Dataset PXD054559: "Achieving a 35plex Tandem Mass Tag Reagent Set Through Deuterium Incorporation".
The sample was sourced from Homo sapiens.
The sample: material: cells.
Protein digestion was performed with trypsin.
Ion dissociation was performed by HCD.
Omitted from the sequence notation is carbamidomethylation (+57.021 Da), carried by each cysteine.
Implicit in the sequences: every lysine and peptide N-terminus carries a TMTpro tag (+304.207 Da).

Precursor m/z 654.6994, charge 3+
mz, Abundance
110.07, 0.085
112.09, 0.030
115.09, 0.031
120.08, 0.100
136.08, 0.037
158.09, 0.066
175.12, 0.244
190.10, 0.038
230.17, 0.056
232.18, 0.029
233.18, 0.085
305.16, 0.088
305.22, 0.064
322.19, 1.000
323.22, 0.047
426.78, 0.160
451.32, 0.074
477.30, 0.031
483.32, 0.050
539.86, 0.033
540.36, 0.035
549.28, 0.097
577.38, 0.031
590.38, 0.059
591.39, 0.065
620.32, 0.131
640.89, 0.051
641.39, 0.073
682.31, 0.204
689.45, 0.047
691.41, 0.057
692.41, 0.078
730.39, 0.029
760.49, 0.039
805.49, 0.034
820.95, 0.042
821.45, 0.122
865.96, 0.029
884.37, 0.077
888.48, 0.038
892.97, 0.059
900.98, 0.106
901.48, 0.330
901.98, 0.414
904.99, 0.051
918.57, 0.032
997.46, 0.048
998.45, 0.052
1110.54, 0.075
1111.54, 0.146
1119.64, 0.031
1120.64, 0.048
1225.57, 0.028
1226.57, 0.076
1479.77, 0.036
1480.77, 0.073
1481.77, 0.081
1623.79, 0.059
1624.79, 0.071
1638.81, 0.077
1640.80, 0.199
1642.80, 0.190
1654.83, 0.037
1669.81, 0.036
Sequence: KDIISDTSGDFR
Confidence in the match: 99%
Share of listed intensity explained: 43%
Cleavages seen: 8 of 11
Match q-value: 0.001
Precursor neutral mass: 1961.076 Da
Order taken from the database: S5-D6, S8-D10
Peak identities: 322.19 y2+; 175.12 y1+; 682.31 y6+; 426.78 b2++; 120.08 imm F; 305.16 y2-NH3+; 884.37 y8+; 1110.54 y10+; 641.39 b6++ iso1; 158.09 y1-NH3+; 305.22 tag ion; 691.41 b7++; 998.45 y9+ iso1; 640.89 b6++; 483.32 b3++; 997.46 y9+; 820.95 b10++; 540.36 b4++ iso1; 539.86 b4++; 112.09 imm R-NH3; 1225.57 y11+